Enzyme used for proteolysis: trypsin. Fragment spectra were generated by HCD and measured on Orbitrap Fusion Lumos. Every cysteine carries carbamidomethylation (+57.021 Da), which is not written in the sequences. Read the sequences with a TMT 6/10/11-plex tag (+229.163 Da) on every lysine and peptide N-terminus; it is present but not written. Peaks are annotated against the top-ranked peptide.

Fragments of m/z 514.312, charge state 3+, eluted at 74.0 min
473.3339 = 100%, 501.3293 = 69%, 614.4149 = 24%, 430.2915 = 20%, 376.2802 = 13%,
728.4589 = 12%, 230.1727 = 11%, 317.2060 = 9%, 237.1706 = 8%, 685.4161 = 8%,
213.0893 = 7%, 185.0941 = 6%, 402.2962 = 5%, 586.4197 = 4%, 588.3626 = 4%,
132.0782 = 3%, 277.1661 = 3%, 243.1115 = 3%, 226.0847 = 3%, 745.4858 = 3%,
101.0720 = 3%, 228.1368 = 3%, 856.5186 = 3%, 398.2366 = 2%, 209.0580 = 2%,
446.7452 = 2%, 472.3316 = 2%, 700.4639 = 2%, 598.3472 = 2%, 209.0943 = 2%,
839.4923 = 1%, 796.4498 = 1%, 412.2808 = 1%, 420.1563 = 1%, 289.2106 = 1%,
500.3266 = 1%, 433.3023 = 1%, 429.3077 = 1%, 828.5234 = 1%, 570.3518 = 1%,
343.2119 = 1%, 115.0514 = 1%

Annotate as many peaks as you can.
101.0720 → Imm-Q
185.0941 → int(PD-28)
213.0893 → int(PD)
228.1368 → int(IN)
230.1727 → whole tag
237.1706 → y2^2
243.1115 → int(NQ)
289.2106 → a1
317.2060 → b1
343.2119 → y4^2
376.2802 → y1
398.2366 → y5-18^2
402.2962 → a2
412.2808 → b2-18
430.2915 → b2
473.3339 → y2
501.3293 → b3
570.3518 → y3-18
586.4197 → a4
588.3626 → y3
614.4149 → b4
685.4161 → y4
700.4639 → a5
728.4589 → b5
796.4498 → y5-17
828.5234 → a6
839.4923 → b6-17
856.5186 → b6

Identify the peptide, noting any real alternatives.
SIAINQPDPK
ID confidence: 99%

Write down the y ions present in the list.
y1, y2, y3 and y4.